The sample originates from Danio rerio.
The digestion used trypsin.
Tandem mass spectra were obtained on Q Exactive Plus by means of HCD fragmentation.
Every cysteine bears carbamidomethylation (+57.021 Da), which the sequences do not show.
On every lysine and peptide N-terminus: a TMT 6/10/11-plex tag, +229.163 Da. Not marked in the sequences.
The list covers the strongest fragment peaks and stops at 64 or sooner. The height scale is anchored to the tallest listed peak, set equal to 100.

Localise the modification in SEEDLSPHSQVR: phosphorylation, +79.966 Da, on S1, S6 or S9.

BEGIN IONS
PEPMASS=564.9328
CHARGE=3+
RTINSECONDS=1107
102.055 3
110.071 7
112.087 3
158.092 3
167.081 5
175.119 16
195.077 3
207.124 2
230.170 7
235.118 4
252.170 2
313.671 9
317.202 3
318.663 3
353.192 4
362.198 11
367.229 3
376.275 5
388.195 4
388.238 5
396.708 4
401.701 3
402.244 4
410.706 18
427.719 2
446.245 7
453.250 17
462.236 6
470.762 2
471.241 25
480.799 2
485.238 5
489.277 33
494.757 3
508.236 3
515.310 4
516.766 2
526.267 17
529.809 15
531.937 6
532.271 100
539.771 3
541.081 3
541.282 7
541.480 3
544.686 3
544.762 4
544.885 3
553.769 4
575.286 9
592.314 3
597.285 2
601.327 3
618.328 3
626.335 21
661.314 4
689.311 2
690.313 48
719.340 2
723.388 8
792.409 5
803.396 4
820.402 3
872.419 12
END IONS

The modification lies on S6, hence SEEDLS(+79.97)PHSQVR. Looking at y6++ at 362.198, y4 at 489.277 and y5 at 626.335, the match is with S6, not with S9. Modification at S6 explains b2 at 446.245, b4 at 690.313 and b5 at 803.396; modification at S1 does not.

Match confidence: confident
Fragment assignments: 102.06 [Imm-E]; 110.07 [Imm-H]; 112.09 [Imm-R-NH3]; 158.09 [y1-NH3]; 175.12 [y1]; 207.12 [int(PH-CO)]; 230.17 [cleaved tag]; 235.12 [int(PH)]; 313.67 [y5++]; 317.20 [b1]; 353.19 [y6-H2O++]; 362.20 [y6++]; 396.71 [y7-H3PO4++]; 402.24 [y3]; 446.25 [b2]; 453.25 [y8-H3PO4++]; 489.28 [y4]; 532.27 [parent-H3PO4+++]; 553.77 [b8-H3PO4++]; 575.29 [b3]; 597.29 [b9-H3PO4++]; 626.34 [y5]; 661.31 [b10-H3PO4++]; 690.31 [b4]; 723.39 [y6]; 792.41 [y7-H3PO4]; 803.40 [b5]; 872.42 [b6-H3PO4]